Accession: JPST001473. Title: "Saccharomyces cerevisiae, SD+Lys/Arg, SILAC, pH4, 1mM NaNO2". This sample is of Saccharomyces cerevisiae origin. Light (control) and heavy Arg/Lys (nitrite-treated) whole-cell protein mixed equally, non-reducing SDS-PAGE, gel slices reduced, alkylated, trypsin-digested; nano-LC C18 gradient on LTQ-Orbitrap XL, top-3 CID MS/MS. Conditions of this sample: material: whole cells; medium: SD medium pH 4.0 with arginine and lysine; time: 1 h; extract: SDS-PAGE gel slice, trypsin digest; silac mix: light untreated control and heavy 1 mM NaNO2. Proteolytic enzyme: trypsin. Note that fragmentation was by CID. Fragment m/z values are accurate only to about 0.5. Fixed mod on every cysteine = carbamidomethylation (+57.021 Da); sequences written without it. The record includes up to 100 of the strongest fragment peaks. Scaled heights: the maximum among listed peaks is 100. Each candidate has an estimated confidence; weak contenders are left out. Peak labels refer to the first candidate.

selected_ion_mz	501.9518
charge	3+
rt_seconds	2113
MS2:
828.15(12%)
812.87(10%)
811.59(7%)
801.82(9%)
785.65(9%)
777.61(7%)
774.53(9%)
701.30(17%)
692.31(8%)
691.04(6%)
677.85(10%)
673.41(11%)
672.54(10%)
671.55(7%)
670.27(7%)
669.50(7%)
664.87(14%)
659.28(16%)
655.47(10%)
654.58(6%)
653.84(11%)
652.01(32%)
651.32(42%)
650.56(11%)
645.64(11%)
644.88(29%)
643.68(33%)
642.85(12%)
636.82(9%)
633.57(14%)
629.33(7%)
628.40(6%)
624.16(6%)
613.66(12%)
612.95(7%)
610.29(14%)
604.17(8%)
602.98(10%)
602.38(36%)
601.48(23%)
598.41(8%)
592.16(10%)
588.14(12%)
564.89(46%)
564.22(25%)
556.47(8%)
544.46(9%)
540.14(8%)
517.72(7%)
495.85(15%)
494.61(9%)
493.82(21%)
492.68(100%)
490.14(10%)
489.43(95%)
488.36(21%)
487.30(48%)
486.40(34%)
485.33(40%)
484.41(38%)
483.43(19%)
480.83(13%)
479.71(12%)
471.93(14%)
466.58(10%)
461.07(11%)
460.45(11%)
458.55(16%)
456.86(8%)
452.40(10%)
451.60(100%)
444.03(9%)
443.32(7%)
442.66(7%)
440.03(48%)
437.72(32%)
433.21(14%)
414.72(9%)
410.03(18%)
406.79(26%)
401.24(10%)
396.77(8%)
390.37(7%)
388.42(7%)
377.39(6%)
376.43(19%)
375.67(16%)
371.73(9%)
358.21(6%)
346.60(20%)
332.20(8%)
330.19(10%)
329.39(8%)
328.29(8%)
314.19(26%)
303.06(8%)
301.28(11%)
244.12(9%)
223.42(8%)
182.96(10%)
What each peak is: none made
Candidate: none found